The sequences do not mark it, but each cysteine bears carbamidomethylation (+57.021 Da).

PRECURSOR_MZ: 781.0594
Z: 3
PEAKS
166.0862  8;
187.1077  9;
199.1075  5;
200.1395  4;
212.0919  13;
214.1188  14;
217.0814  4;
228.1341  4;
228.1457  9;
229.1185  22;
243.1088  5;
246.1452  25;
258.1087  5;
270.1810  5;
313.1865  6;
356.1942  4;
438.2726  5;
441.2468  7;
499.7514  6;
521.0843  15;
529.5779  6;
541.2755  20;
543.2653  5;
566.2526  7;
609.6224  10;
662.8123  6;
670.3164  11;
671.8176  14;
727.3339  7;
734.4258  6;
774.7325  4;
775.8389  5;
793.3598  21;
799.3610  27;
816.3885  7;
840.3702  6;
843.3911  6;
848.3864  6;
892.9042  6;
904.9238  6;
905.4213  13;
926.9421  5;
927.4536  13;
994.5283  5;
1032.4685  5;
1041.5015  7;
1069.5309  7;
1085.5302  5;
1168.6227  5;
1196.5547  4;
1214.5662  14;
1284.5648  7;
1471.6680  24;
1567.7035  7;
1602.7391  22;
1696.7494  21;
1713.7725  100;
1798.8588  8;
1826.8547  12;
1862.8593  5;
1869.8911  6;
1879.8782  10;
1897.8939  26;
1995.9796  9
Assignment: RAPTDEEKASEQENQLAVVNL 99%
Molecular formula: C97H161N29O38
Precursor mass error: +0.3 ppm
Intensity explained: 72%
Backbone bonds with an ion: 15 of 20
Protein: Aspartate--tRNA ligase, cytoplasmic (dars-1, Q03577)
Position in protein: 186-206
Neutral mass: 2340.156 Da
Cleavage: one end was not made by the enzyme
Residues whose order the peaks leave open: R1-A2, P3-D5, N20-L21
Assigned peaks: 199.1075 = internal PT | 200.1395 = internal KA | 214.1188 = internal VN | 217.0814 = internal TD | 228.1341 = y2-H2O | 228.1457 = b2 | 229.1185 = y2-NH3 | 243.1088 = internal NQ | 246.1452 = y2 | 258.1087 = internal EQ | 270.1810 = internal AVV | 313.1865 = internal QLA | 356.1942 = internal NQL | 499.7514 = b9 2+ | 541.2755 = b5 | 543.2653 = b10 2+ | 662.8123 = b12-H2O 2+ | 670.3164 = b6 | 671.8176 = b12 2+ | 727.3339 = b13-H2O 2+ | 793.3598 = b14 2+ | 799.3610 = b7 | 848.3864 = b15-H2O 2+ | 904.9238 = b16-H2O 2+ | 905.4213 = b16-NH3 2+ | 927.4536 = b8 | 1085.5302 = b10 | 1196.5547 = b11-H2O | 1214.5662 = b11 | 1471.6680 = b13 | 1567.7035 = b14-H2O | 1696.7494 = b15-NH3 | 1713.7725 = b15 | 1798.8588 = a16 | 1826.8547 = b16 | 1869.8911 = a17 | 1879.8782 = b17-H2O | 1897.8939 = b17

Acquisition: Species: Caenorhabditis elegans. Recorded for this sample: strain: syp-4::ha(ie29); gfp::cosa-1(meIs8); genotype: HA-tagged SYP-4, GFP-tagged COSA-1; material: meiotic nuclei from germline; time: young adult (48 hours after L1); medium: peptone-enriched nematode growth medium with E. coli OP50; treatment: bait: anti-HA antibody (SYP-4::HA); extract: anti-HA immunoprecipitation, in-gel digestion. Enzyme: chymotrypsin.